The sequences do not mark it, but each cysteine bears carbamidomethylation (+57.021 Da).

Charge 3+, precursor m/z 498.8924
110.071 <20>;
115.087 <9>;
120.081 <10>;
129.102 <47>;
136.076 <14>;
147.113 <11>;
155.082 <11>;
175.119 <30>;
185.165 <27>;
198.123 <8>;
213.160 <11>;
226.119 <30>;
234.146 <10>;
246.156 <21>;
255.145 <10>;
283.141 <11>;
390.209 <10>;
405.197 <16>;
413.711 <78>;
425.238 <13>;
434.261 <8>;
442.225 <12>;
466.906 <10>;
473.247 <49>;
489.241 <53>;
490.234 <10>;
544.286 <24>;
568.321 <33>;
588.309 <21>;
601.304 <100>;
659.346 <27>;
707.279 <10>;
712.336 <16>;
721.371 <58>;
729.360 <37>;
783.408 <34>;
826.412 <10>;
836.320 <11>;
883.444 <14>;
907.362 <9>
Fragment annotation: 175.12 (y1 +R); 246.16 (y2 +A); 489.24 (y4 +NE); 588.31 (y5 +V); 659.35 (y6 +A); 707.28 (b6); 836.32 (b7 +E); 907.36 (b8 +A); 110.07 (H immonium); 136.08 (Y immonium)
Best match: YSHTM(ox)AEAVNEAR (very strong)
Modifications: oxidation on M5 | Mass error: -1.0 ppm | Cleavages seen: 6 of 12 | Source protein: Alpha-2-macroglobulin like 1 (A2ML1, F1MB32) | Protein positions: 702-714 | Taxon: Bos taurus | Neutral mass: 1493.655 Da | Order taken from the database: Y1-A6, N10-E11

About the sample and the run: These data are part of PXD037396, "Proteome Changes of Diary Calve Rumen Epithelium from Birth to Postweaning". This one is from Bos taurus. The sample: strain: Holstein; material: rumen epithelium. The protease used was trypsin. Acquisition details: instrument Q Exactive HF, fragmentation HCD.